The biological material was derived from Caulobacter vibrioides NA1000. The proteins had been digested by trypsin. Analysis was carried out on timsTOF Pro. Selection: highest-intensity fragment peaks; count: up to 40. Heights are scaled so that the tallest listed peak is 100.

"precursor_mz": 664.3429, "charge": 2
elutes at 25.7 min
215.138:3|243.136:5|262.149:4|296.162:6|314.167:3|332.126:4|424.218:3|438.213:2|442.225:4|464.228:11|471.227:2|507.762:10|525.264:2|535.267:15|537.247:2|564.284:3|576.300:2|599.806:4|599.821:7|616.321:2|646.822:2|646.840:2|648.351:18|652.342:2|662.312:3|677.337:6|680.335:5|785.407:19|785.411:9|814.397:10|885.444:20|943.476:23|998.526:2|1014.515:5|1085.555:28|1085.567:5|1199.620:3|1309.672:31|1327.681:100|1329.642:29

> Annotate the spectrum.
262.15 (y2), 464.23 (y4), 535.27 (y5), 648.35 (y6), 785.41 (y7), 943.48 (y9), 1014.52 (y10), 507.76 (y10²⁺), 1085.56 (y11), 599.82 (y12²⁺), 243.14 (b2), 314.17 (b3), 442.23 (b5), 680.34 (b7), 296.16 (b3-H2O), 424.22 (b5-H2O), 525.26 (b6-H2O), 215.14 (a2), 652.34 (a7), 1327.68 (precursor)

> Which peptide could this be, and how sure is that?
ELAAGTHLAAMSR (confidence 99%)
Probably co-isolated: MAELAHTALGC(+57.02)R (2+), giving 332.13 (b3), 677.34 (y6), 814.40 (y7), 998.53 (y9)